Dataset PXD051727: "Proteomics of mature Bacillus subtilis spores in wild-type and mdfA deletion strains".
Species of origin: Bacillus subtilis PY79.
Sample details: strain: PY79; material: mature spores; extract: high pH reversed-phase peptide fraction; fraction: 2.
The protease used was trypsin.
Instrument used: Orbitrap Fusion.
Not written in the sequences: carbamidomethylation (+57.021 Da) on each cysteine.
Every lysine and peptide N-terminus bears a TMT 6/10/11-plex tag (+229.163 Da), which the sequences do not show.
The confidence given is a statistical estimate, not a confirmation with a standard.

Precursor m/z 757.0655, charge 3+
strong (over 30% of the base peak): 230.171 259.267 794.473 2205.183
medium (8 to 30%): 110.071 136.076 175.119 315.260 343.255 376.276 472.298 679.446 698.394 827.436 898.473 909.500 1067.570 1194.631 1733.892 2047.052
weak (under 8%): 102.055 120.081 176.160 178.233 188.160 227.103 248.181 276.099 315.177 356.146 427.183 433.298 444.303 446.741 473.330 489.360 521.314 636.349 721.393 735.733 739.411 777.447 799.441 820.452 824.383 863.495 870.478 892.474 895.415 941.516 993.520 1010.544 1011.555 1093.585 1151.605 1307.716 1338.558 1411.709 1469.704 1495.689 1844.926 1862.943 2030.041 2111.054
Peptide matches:
- IEPEEALTM[+15.9949]TN[+0.9840]DKFR (confidence 99%)
Modified residues: oxidation on M9 and deamidation on N11
Elemental formula: C93[13C]8H163N21[15N]2O33S
Monoisotopic mass: 2268.1713 Da
Mass error: +1.5 ppm
From protein: Uncharacterized protein YabN (yabN, P37556)
Protein positions: 436-450
Organism: Bacillus subtilis
Assignments: [(102.055, "E immonium"), (120.081, "F immonium"), (175.119, "y1"), (230.171, "whole tag"), (315.260, "a1"), (343.255, "b1"), (356.146, "int. EPE"), (427.183, "int. PEEA"), (444.303, "a2"), (446.741, "y5-NH3++"), (472.298, "b2"), (679.446, "y3"), (698.394, "b4"), (735.733, "p-CH4SO+++"), (777.447, "y4-NH3"), (794.473, "y4"), (799.441, "a5"), (827.436, "b5"), (870.478, "a6"), (892.474, "y5-NH3"), (898.473, "b6"), (909.500, "y5"), (993.520, "y6-NH3"), (1010.544, "y6"), (1011.555, "b7"), (1093.585, "y7-CH4SO"), (1194.631, "y8-CH4SO"), (1307.716, "y9-CH4SO"), (1411.709, "b11-CH4SO"), (1733.892, "y13-CH4SO"), (1862.943, "y14-CH4SO")]